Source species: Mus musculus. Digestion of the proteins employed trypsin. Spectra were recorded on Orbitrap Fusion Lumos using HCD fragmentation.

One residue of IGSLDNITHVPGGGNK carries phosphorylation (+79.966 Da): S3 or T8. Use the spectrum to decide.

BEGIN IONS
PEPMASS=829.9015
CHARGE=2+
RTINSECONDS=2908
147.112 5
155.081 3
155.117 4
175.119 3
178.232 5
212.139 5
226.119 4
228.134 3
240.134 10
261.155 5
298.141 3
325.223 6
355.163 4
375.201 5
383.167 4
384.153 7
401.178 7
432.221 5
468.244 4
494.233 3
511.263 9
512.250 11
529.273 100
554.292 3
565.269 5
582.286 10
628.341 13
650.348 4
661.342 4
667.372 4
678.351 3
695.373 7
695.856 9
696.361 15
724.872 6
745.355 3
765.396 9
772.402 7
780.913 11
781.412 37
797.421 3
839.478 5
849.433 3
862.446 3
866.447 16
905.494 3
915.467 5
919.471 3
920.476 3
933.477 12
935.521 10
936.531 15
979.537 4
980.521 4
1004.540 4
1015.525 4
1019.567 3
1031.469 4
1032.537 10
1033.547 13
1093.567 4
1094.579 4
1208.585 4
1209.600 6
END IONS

With the modification at S3, the peptide reads IGS(ph)LDNITHVPGGGNK. The observation of y9+ at 866.447, y10+ at 979.537 and y12+ at 1208.585 is consistent with S3 and inconsistent with T8.

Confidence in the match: 99%
Fragment assignments:
m/z 147.112: y1+
m/z 155.081: internal-PG
m/z 228.134: internal-NI
m/z 240.134: b3-H3PO4+
m/z 261.155: y2+
m/z 375.201: y4+
m/z 383.167: internal-PGGGN
m/z 432.221: y5+
m/z 468.244: b5-H3PO4+
m/z 512.250: y6-NH3+
m/z 529.273: y6+
m/z 582.286: b6-H3PO4+
m/z 628.341: y7+
m/z 661.342: y13++
m/z 695.373: b7-H3PO4+
m/z 695.856: y14-H3PO4++
m/z 765.396: y8+
m/z 780.913: precursor-H3PO4++
m/z 849.433: y9-NH3+
m/z 866.447: y9+
m/z 933.477: b9-H3PO4+
m/z 979.537: y10+
m/z 1031.469: b9+
m/z 1032.537: b10-H3PO4+
m/z 1033.547: b10-H3PO4+ M+1
m/z 1093.567: y11+
m/z 1094.579: y11+ M+1
m/z 1208.585: y12+